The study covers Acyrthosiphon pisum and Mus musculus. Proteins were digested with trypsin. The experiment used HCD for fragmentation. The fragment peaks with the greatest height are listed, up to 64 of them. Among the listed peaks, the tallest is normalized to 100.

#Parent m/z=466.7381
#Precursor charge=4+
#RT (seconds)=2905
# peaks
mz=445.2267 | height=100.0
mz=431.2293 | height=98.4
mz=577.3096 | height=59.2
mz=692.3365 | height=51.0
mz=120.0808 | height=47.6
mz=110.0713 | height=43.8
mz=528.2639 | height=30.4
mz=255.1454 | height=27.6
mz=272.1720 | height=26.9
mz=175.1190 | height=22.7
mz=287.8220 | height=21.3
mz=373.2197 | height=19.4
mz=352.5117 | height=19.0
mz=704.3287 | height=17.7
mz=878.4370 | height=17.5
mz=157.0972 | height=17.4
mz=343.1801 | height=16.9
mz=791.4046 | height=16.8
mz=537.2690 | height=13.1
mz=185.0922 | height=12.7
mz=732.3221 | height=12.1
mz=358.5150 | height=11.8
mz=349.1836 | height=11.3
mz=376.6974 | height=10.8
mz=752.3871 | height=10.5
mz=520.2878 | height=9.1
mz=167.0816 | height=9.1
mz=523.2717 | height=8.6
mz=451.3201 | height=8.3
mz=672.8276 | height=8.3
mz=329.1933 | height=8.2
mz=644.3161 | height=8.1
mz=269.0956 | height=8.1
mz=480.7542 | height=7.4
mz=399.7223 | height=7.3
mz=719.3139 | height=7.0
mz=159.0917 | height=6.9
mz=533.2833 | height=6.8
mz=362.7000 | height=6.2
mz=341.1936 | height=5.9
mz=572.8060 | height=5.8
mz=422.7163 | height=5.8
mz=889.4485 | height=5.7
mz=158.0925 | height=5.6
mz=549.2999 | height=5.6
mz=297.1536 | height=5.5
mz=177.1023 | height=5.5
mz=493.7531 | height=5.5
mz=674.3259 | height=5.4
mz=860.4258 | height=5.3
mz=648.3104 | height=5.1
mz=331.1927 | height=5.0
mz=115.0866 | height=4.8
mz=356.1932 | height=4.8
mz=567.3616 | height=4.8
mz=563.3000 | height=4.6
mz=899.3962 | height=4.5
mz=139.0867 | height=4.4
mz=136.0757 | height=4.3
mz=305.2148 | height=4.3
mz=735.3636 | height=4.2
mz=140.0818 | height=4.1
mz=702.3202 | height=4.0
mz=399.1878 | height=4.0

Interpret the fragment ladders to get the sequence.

A precursor at m/z 466.7381 with charge 4+ means a neutral mass of 1862.923 Da.

In the y series, reading runs from the C-terminus and begins at water plus a proton (19.018):
y1 175.1190: +156.1012 = R
y2 272.1720: +97.0530 = P
y3 373.2197: +101.0477 = T
y4 520.2878: +147.0681 = F
y5 577.3096: +57.0218 = G
y6 692.3365: +115.0269 = D
y7 791.4046: +99.0681 = V
y8 878.4370: +87.0324 = S
MH+ - last y ion: 985.49 = a gap, left open

Take a proton (1.007) as the start and read the b series from the N-terminus:
b 752.3871: +751.3798 = a gap, left open
b 889.4485: +137.0614 = H

Across the two ladders, b 889.4485 to the complement of y 878.4370: 97.05 = P

So far the sequence reads {751.3798}HPSVDGFTPR, with masses in place of the unread parts.

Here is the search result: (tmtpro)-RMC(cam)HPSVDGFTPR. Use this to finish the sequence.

Gap 751.3798 -> (tmtpro)-RMC(cam) (751.379)
The whole peptide comes to 1862.920 Da, against 1862.923 measured.

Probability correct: 99%
Peak annotations: b4(2+) 445.2267, y5 577.3096, y6 692.3365, imm(F) 120.0808, imm(H) 110.0713, b6-18(2+) 528.2639, y2-17 255.1454, y2 272.1720, y1 175.1190, y3 373.2197, y8 878.4370, internal PS-28 157.0972, y7 791.4046, b6(2+) 537.2690, internal PS 185.0922, b6(3+) 358.5150, b3(2+) 376.6974, b3 752.3871, y4 520.2878, internal PS-18 167.0816, b9(2+) 672.8276, b8(2+) 644.3161, b4 889.4485, y1-17 158.0925, b4(3+) 297.1536, b5(2+) 493.7531, y6-18 674.3259, y8-18 860.4258, y3-17 356.1932, cleaved tag 305.2148, b3-17 735.3636, y12(2+) 702.3202, internal PSVD 399.1878